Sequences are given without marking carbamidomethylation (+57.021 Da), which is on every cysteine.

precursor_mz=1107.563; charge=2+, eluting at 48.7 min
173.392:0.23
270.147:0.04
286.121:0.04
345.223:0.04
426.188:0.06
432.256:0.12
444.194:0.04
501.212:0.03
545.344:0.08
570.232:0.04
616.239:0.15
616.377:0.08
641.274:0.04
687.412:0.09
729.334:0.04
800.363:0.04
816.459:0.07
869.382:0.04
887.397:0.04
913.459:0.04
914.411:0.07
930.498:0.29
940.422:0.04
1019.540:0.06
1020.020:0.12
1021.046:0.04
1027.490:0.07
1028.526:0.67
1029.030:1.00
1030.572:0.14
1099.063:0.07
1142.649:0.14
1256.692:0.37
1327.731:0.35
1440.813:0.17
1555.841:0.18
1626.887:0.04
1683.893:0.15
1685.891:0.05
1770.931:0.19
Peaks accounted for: y3 = 345.223, y4 = 432.256, y5 = 545.344, y6 = 616.377, y7 = 687.412, y8 = 816.459, y9 = 930.498, y11 = 1142.649, y12 = 1256.692, y13 = 1327.731, y14 = 1440.813, y15 = 1555.841, y16 = 1626.887, y17 = 1683.893, y18 = 1770.931, y21²⁺ = 1028.526, b5 = 444.194, b10 = 887.397, y21-NH3²⁺ = 1020.020, b7-H2O = 570.232, b8-H2O = 641.274, b10-H2O = 869.382, b11-H2O = 940.422, int(PGM) = 286.121, int(PGMSGA) = 501.212, y21²⁺ 13C = 1029.030
Top hit: GTPGMSGADLANLVNEAALSAVR
Estimated probability: 0.99
Molecular formula: C92H156N28O33S | Theoretical neutral mass: 2213.1110 Da | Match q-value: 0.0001 | From protein: ATP-dependent zinc metalloprotease FtsH (ftsH1, A0A0D8FZ00) | Position in protein: 396-418 | Precursor neutral mass: 2213.111 Da

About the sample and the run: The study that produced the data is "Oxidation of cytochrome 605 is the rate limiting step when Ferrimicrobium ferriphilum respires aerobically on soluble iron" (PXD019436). Biological source: Ferrimicrobium acidiphilum DSM 19497. Sample details: run type: fraction series; strain: DSM 19497; material: cells; fraction: basic reverse phase fraction 02. The peptides come from proteins digested with trypsin. Instrument = Orbitrap Fusion; fragmentation = HCD.